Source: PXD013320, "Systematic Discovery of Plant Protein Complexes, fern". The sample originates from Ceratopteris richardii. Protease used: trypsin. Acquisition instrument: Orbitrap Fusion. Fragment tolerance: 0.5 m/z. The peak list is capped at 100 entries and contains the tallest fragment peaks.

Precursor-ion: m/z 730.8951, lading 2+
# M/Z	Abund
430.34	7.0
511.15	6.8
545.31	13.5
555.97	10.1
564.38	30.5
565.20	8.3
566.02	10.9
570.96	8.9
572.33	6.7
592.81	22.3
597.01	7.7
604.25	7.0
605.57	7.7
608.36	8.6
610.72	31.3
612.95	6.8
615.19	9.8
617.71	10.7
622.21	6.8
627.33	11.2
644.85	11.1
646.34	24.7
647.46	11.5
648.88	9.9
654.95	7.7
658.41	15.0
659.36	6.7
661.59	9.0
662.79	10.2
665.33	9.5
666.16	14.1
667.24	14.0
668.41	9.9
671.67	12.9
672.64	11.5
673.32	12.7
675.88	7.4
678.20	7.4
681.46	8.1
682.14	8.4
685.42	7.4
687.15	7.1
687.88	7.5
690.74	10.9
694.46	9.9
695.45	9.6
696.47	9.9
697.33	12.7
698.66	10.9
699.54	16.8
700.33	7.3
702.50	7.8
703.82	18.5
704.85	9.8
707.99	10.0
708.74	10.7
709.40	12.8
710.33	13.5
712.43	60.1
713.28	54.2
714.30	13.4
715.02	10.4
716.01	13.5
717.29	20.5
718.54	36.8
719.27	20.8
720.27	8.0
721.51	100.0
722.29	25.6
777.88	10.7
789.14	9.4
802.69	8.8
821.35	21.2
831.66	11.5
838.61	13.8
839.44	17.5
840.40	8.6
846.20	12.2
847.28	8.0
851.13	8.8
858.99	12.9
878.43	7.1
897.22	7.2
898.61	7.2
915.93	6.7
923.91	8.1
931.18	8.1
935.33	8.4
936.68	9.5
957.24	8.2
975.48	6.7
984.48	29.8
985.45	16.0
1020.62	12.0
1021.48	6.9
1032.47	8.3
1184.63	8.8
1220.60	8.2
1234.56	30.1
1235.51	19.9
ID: ILSDGETVTDLAVK (99%)
Modified residues: none
Chemical formula: C63H109N15O24
Share of listed intensity explained: 17%
Bond coverage: 7 of 13
From protein: beta-ketoacyl-[acyl-carrier-protein] synthase III (KP509_02G107200, A0A8T2V9F8)
Location: 131-144
Organism: Ceratopteris richardii
Precursor neutral mass: 1459.776 Da
Annotated peaks: 430.34 y4; 545.31 y5; 615.19 b6; 646.34 y6; 647.46 y6+i; 721.51 parent-H2O(2+); 898.61 b9-H2O; 975.48 y9; 1032.47 y10; 1234.56 y12; 1235.51 y12+i